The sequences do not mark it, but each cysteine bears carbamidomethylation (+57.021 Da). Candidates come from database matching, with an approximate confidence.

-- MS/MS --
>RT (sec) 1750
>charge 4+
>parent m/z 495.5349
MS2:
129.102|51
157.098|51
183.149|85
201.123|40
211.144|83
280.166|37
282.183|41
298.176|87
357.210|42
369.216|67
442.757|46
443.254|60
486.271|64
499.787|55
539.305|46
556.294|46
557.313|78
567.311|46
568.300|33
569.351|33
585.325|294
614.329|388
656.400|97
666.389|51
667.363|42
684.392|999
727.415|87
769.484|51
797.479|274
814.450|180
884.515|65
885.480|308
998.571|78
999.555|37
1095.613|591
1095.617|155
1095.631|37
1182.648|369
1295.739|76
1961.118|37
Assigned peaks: 129.102 is y_1-H2O, 183.149 is internal PL-CO, 201.123 is internal LS, 211.144 is internal PL, 280.166 is internal LSP-H2O, 282.183 is internal PLA, 298.176 is internal LSP, 357.210 is b_3, 369.216 is internal SPLA, 442.757 is b_8^2, 486.271 is y_4, 499.787 is y_10^2, 539.305 is b_10-NH3^2, 557.313 is y_5, 567.311 is b_5-H2O, 568.300 is b_5-NH3, 585.325 is b_5, 614.329 is y_6, 656.400 is a_6, 666.389 is b_6-H2O, 667.363 is b_6-NH3, 684.392 is b_6, 727.415 is y_7, 769.484 is a_7, 797.479 is b_7, 814.450 is y_8, 884.515 is b_8, 885.480 is y_9, 998.571 is y_10, 1095.617 is y_11, 1182.648 is y_12, 1295.739 is y_13
Candidate: KIDIDVLSPLASLGATTHK
Conf.: 0.99
Bonds covered: 12 of 18
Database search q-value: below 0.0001
Order not fixed by the main ion series: K1-D3, I4-D5, T16-K19

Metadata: Cells lysed, protein cleaned on 1D SDS-PAGE gel, trypsin digestion; nanoLC C18, 45 min gradient, TripleTOF 6600plus in SWATH mode, spectral library from gel slices. Recorded for this sample: organism: Schwanniomyces etchellsii; strain: CECT 11406; material: yeast cells. The peptides come from proteins digested with trypsin. Instrument of acquisition: TripleTOF 6600+.